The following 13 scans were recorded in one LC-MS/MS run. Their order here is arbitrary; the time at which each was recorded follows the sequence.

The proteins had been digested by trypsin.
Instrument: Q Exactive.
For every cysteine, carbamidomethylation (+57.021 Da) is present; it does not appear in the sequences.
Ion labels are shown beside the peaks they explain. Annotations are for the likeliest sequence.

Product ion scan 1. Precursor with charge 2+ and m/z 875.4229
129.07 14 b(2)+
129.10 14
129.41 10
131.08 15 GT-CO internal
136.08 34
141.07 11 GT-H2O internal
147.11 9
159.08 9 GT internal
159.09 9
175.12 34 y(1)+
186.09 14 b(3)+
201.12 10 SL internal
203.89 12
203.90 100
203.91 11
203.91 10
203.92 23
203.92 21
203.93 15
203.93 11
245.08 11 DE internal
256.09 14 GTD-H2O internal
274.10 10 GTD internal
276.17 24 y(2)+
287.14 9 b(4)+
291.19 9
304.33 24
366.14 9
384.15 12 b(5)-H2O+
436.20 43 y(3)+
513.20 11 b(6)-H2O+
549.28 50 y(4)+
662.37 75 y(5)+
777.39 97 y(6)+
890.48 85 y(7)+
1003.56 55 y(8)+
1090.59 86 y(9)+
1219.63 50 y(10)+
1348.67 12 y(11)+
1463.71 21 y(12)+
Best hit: GAGTDEESLIDILCTR - 99%
Elution time: 89.3 minutes

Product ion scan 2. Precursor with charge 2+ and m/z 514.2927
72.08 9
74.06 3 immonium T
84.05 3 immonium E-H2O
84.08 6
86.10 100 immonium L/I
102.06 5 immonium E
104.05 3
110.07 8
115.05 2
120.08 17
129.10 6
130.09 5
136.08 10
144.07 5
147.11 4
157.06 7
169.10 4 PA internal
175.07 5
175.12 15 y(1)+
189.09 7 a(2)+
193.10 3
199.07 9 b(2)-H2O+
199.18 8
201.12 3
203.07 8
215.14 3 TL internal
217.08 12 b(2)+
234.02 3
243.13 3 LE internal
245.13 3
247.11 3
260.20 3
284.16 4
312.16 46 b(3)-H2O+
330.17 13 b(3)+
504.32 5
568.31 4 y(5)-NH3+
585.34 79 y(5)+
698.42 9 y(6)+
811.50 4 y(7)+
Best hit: DTLIPALER - 95%
Elution time: 67.7 minutes

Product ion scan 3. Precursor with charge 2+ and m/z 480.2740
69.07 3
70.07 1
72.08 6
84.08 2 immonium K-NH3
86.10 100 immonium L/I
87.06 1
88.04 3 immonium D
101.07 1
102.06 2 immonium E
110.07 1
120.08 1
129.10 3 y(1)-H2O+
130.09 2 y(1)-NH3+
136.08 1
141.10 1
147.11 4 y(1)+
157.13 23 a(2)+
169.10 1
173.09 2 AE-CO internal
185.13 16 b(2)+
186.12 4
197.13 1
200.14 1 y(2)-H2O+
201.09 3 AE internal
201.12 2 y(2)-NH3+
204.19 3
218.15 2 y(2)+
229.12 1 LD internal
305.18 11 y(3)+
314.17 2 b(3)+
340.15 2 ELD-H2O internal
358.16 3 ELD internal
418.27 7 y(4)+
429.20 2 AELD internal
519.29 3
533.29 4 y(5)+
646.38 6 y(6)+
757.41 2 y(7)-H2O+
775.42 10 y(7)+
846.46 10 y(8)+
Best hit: IAELDISAK - 99%
Elution time: 51.7 minutes

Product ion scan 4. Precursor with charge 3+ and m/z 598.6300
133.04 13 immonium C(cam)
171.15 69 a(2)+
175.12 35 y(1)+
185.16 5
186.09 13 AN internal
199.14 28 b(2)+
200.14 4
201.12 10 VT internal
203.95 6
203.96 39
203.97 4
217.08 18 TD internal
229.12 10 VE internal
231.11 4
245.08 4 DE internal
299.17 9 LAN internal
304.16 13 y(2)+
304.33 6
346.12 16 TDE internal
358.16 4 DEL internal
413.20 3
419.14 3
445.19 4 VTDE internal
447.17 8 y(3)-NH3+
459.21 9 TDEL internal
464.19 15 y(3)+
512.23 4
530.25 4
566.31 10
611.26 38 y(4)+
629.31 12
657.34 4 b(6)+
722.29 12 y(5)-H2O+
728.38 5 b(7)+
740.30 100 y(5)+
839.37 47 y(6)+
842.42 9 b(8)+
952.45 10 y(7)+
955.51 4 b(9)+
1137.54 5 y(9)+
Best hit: VVTDELANLVEFCER - 99%
Elution time: 89.7 minutes

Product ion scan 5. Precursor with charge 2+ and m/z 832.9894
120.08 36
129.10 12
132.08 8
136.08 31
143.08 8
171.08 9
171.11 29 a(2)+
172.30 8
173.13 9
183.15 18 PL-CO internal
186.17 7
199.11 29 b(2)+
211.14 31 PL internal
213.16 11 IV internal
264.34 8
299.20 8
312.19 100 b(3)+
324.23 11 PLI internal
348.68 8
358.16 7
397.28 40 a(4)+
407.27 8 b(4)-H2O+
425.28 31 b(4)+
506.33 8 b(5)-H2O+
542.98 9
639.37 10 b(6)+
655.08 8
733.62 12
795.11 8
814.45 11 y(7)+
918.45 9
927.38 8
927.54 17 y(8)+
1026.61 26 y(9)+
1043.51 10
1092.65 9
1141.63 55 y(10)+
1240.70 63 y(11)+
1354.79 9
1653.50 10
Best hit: TPLIVDVLNIQGVQR - 99%
Elution time: 93.4 minutes

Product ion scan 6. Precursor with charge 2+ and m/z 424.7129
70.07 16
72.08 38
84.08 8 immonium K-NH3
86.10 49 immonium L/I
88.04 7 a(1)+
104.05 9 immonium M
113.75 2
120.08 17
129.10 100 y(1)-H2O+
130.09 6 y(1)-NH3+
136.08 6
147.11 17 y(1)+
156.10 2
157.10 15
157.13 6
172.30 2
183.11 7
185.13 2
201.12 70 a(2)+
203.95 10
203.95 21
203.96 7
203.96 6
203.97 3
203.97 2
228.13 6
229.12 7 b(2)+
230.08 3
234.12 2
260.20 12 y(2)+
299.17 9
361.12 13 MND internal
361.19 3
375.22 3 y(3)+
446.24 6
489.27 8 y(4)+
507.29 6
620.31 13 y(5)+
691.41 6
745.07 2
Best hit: DLMNDLK - 98%
Elution time: 57.5 minutes

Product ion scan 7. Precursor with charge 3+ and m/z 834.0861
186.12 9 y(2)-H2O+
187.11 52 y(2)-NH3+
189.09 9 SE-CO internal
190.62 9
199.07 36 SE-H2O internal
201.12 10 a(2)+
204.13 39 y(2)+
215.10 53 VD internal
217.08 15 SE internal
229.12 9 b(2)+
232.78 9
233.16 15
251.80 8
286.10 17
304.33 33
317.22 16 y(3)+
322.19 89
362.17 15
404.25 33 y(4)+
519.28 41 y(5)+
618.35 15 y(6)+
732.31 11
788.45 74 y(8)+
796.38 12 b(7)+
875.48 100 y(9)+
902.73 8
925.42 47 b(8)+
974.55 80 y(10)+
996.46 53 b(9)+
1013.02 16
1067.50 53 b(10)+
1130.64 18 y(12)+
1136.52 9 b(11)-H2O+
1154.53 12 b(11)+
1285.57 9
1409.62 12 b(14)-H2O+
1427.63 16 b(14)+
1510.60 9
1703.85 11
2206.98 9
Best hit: DLSHTLEEAASESGVVSGLVDSIGK - 99%
Elution time: 107.9 minutes

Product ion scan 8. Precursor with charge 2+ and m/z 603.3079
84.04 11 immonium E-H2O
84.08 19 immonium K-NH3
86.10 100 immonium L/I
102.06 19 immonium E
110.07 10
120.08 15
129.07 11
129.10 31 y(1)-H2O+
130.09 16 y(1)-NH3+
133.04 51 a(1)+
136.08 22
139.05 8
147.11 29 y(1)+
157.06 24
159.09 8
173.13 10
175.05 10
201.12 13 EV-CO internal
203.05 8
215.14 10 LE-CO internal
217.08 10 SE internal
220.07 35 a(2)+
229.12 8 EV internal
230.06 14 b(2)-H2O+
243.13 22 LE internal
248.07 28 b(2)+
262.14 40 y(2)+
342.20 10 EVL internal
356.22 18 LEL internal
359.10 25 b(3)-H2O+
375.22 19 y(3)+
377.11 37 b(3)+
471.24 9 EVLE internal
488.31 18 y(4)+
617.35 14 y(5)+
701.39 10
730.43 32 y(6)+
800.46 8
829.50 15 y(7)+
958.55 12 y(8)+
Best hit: CSEVLELIDK - 99%
Elution time: 71.8 minutes

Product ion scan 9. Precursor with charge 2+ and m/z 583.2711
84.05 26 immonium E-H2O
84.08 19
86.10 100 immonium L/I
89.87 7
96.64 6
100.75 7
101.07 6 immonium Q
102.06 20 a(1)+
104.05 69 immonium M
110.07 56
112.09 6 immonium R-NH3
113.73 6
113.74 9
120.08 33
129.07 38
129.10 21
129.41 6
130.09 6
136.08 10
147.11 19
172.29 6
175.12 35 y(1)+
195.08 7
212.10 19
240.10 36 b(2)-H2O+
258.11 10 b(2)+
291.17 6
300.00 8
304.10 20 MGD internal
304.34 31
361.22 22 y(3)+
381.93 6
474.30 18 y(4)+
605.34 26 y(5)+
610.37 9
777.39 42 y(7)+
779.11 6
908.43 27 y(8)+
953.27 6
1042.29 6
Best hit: EQMGDMLSVR - 99%
Elution time: 59.2 minutes

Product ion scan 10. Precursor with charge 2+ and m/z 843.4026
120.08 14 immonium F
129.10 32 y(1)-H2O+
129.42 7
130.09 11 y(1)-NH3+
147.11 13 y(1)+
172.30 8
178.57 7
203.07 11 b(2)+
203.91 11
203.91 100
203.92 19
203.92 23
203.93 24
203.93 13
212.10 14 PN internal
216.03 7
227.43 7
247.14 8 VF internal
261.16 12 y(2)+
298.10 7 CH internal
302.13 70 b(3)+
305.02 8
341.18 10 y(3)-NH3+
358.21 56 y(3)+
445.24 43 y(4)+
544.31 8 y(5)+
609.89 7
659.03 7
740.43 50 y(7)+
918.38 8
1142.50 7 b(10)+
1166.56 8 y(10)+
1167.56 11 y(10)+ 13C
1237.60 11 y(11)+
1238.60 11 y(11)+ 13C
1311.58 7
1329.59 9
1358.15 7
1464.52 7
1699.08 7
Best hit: SDVFAECHPVVSPNK - 99%
Elution time: 48.6 minutes

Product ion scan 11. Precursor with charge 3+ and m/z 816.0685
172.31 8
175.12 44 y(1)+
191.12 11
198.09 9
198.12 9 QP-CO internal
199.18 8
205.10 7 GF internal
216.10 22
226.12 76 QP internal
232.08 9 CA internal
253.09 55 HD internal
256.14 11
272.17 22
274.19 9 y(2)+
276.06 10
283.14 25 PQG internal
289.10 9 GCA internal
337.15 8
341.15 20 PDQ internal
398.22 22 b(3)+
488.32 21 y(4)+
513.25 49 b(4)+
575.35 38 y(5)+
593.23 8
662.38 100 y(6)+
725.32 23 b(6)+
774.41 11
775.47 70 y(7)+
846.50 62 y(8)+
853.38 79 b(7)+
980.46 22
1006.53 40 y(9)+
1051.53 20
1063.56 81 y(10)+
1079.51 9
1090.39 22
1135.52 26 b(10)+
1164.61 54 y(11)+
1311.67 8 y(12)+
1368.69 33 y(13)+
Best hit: FLHDPDQPQGFTGCALSSTIVR - 99%
Elution time: 71.2 minutes

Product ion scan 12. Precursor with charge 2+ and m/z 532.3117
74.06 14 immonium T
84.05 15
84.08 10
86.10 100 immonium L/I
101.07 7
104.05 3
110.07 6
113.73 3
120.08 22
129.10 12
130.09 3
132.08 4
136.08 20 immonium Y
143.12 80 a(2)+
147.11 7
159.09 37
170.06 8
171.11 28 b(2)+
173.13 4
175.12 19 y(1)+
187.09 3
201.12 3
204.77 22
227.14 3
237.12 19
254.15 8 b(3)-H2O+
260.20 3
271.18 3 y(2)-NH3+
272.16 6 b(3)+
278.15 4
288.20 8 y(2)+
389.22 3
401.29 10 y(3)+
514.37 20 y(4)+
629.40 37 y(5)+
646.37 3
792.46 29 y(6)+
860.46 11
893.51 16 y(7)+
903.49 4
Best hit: GLTYDLLIR - 99%
Elution time: 77.9 minutes

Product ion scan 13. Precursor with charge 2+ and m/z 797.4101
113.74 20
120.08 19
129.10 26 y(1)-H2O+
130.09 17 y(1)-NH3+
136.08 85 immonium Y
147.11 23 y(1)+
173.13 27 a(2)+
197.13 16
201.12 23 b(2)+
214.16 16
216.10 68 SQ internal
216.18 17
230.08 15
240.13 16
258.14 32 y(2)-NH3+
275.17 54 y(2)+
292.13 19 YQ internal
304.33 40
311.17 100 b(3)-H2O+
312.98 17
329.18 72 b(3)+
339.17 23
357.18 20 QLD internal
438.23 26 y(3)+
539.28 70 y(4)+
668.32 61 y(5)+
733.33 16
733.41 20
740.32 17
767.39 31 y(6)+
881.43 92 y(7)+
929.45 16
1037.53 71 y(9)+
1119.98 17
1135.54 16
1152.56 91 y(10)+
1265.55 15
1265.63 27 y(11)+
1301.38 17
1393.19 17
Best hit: LSQLDGVNVETYQK - 99%
Elution time: 57.5 minutes